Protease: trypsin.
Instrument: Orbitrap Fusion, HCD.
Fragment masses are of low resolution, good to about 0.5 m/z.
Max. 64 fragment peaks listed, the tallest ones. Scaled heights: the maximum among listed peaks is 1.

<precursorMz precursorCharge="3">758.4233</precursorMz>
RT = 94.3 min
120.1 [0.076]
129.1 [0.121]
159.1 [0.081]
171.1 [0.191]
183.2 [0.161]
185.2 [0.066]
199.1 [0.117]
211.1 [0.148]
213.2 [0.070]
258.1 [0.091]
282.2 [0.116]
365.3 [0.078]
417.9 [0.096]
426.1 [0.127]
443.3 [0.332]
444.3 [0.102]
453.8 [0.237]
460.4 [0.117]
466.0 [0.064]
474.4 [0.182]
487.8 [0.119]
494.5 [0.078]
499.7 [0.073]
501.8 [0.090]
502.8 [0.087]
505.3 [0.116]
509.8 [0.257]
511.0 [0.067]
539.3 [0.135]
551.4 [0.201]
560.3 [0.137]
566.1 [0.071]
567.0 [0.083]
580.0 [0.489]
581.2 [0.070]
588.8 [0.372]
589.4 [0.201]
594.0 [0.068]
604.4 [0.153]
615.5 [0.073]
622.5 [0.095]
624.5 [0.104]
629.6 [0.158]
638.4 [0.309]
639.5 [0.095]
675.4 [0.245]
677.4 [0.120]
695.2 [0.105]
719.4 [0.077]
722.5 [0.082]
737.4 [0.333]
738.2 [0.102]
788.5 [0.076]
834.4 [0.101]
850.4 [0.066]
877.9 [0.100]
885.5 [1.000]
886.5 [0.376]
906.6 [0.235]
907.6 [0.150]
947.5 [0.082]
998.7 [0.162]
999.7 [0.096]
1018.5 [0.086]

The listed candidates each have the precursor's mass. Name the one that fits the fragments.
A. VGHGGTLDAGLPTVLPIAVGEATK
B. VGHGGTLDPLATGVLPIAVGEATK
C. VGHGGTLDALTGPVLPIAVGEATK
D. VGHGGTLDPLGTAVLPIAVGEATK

B = VGHGGTLDPLATGVLPIAVGEATK.

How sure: 0.99
Annotation: 129.1 = a2 or y1-H2O; 417.9 = b9 2+; 443.3 = y9 2+; 474.4 = b10 2+; 499.7 = y10 2+; 505.3 = y5; 509.8 = b11 2+; 551.4 = b12-H2O 2+; 560.3 = b12 2+; 580.0 = b13-H2O 2+; 588.8 = b13 2+; 604.4 = y6; 638.4 = b14 2+; 675.4 = y7; 695.2 = b15 2+; 719.4 = b8-H2O; 737.4 = b8; 738.2 = b8 M+1; 788.5 = y8; 834.4 = b9; 885.5 = y9; 886.5 = y9 M+1; 947.5 = b10; 998.7 = y10; 999.7 = y10 M+1; 1018.5 = b11